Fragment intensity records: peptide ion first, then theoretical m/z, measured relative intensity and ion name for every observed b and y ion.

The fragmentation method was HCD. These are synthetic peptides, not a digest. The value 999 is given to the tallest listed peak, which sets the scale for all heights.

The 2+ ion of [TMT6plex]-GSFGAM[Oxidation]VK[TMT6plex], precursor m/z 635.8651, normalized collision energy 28
287.192 420 b1
374.224 549 b2
376.276 999 y1
475.344 340 y2
521.292 360 b3
578.314 270 b4
622.380 210 y3
649.351 470 b5
693.417 110 y4
750.438 360 y5
895.455 230 b7
897.507 110 y6
984.539 100 y7

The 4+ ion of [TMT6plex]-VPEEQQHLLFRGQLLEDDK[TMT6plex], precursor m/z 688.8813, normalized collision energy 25
329.239 285 b1
376.276 285 y1
491.303 285 y2
539.280 714 b7²⁺
555.334 285 b3
595.822 428 b8²⁺
605.010 285 y13³⁺
606.330 428 y3
635.690 285 b14³⁺
652.364 285 b9²⁺
673.384 428 b15³⁺
684.377 714 b4
716.399 285 b16³⁺
725.399 285 y10²⁺
725.898 285 b10²⁺
733.397 143 y16³⁺
735.372 428 y4
754.741 143 b17³⁺
781.941 999 y11²⁺
808.762 143 y18³⁺
812.435 285 b5
838.483 856 y12²⁺
907.012 428 y13²⁺
940.494 285 b6

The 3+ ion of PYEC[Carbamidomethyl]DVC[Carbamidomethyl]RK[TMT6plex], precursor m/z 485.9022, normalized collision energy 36
261.123 90 b2
346.707 20 y3²⁺
376.276 210 y1
390.166 10 b3
396.242 390 y4²⁺
453.755 60 y5²⁺
533.770 260 y6²⁺
598.292 579 y7²⁺
679.823 999 y8²⁺

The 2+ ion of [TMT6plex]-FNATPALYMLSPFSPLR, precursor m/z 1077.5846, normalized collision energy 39
175.119 330 y1
288.203 20 y2
377.239 639 b1
385.256 200 y3
472.288 130 y4
491.282 949 b2
562.319 979 b3
662.360 60 y11²⁺
663.366 999 b4
716.409 320 y6
760.419 20 b5
803.441 240 y7
831.456 290 b6
832.447 60 y15²⁺
916.525 160 y8
944.540 280 b7
1047.566 140 y9
1107.604 210 b8
1210.629 210 y10
1238.644 110 b9
1323.713 120 y11
1351.728 80 b10
1394.750 90 y12
1438.760 60 b11
1491.803 839 y13
1592.850 120 y14
1663.888 100 y15
1777.931 100 y16

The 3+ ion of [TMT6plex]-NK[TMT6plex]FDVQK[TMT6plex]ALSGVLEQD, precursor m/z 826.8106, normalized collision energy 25
262.103 853 y2
391.146 244 y3
482.287 926 b4²⁺
504.230 414 y4
531.821 219 b5²⁺
595.850 219 b6²⁺
747.352 195 y7
774.479 292 b7²⁺
809.998 195 b8²⁺
866.540 634 b9²⁺
910.056 512 b10²⁺
988.101 999 b12²⁺
1044.643 950 b13²⁺
1109.164 999 b14²⁺

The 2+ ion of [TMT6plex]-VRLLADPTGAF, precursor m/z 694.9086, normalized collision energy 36
166.086 120 y1
237.123 40 y2
329.239 10 b1
391.776 30 b5²⁺
449.290 999 b6²⁺
485.340 20 b2
492.245 40 y5
497.816 40 b7²⁺
548.340 50 b8²⁺
576.851 160 b9²⁺
612.369 50 b10²⁺
711.508 20 b4
782.545 30 b5
897.572 280 b6
1095.672 10 b8
1152.694 30 b9

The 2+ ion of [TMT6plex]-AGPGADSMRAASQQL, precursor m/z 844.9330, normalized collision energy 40
132.102 70 y1
260.160 110 y2
301.207 999 b1
358.229 629 b2
512.303 230 b4
536.774 220 b9²⁺
572.293 50 b10²⁺
583.340 270 b5
607.811 40 b11²⁺
651.327 60 b12²⁺
698.367 789 b6
715.356 90 b13²⁺
773.426 40 y7
779.386 60 b14²⁺
785.399 470 b7
904.467 100 y8
916.440 190 b8
991.499 909 y9
1106.526 40 y10
1177.563 50 y11
1234.584 70 y12
1331.637 190 y13
1388.659 240 y14

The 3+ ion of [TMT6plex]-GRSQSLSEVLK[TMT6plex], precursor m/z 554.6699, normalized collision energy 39
222.150 130 b2²⁺
245.184 20 y2²⁺
265.666 60 b3²⁺
329.695 80 b4²⁺
373.211 220 b5²⁺
376.276 839 y1
429.753 110 b6²⁺
443.293 20 b2
473.269 190 b7²⁺
489.360 929 y2
530.325 70 b3
537.791 999 b8²⁺
587.325 360 b9²⁺
588.428 400 y3
643.867 140 b10²⁺
658.383 20 b4
717.471 140 y4
745.415 110 b5
804.503 250 y5
858.500 20 b6
917.587 40 y6
945.531 20 b7
1004.619 20 y7
1074.574 120 b8
1173.642 50 b9
1286.727 20 b10

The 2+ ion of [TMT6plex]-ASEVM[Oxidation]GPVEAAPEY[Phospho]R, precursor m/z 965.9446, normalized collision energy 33
175.119 360 y1
301.207 519 b1
388.239 260 b2
418.149 719 y2
517.282 749 b3
616.350 779 b4
644.244 999 y4
715.281 350 y5
763.386 350 b5
786.318 569 y6
820.407 230 b6
915.361 250 y7
917.460 899 b7
1016.528 70 b8
1111.482 290 y9
1145.571 270 b9
1168.503 569 y10
1216.608 230 b10
1287.645 420 b11
1315.539 110 y11
1414.607 130 y12
1513.741 120 b13
1630.682 120 y14

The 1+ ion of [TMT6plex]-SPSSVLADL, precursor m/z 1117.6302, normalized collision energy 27
317.202 330 b1
501.287 100 b3
588.319 220 b4
687.387 679 b5
800.472 719 b6
801.435 350 y8
871.509 579 b7
986.536 999 b8

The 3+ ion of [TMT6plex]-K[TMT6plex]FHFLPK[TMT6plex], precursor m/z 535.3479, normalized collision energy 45
237.168 20 y2²⁺
294.218 150 b1²⁺
367.752 180 b2²⁺
376.276 400 y1
435.774 70 y5²⁺
436.281 539 b3²⁺
473.328 999 y2
509.816 150 b4²⁺
566.358 30 b5²⁺
586.413 130 y3
587.428 220 b1
733.481 70 y4
734.497 100 b2
870.540 40 y5
871.555 110 b3
1017.608 30 y6
1018.624 40 b4

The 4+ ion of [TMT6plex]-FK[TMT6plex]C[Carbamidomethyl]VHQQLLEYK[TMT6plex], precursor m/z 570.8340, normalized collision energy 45
367.752 270 b2²⁺
376.276 639 y1
377.239 60 b1
377.556 150 b5³⁺
420.243 420 b6³⁺
447.767 869 b3²⁺
462.929 90 b7³⁺
497.301 999 b4²⁺
539.339 589 y2
565.831 889 b5²⁺
629.860 230 b6²⁺
668.382 430 y3
693.901 70 y9²⁺
734.497 40 b2
781.466 260 y4
894.527 150 b3
993.596 90 b4
1130.655 20 b5

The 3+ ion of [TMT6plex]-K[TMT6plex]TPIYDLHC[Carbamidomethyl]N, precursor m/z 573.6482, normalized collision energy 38
133.061 20 y1
293.091 140 y2
294.218 20 b1²⁺
344.742 50 b2²⁺
430.150 40 y3
449.810 90 b4²⁺
531.342 60 b5²⁺
543.234 20 y4
587.428 30 b1
588.855 999 b6²⁺
645.397 170 b7²⁺
688.476 20 b2
1176.703 40 b6
1289.787 10 b7

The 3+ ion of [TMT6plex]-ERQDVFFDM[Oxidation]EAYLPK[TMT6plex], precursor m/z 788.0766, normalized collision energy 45
237.168 60 y2²⁺
258.161 50 b2²⁺
322.190 20 b3²⁺
359.213 60 b1
376.276 410 y1
379.703 709 b4²⁺
429.238 100 b5²⁺
473.328 999 y2
502.772 140 b6²⁺
515.314 50 b2
576.306 80 b7²⁺
586.413 80 y3
633.819 619 b8²⁺
643.372 10 b3
707.337 20 b9²⁺
749.476 20 y4
758.399 230 b4
771.858 10 b10²⁺
820.513 20 y5
857.468 60 b5
1004.536 60 b6
1151.605 20 b7
1266.632 100 b8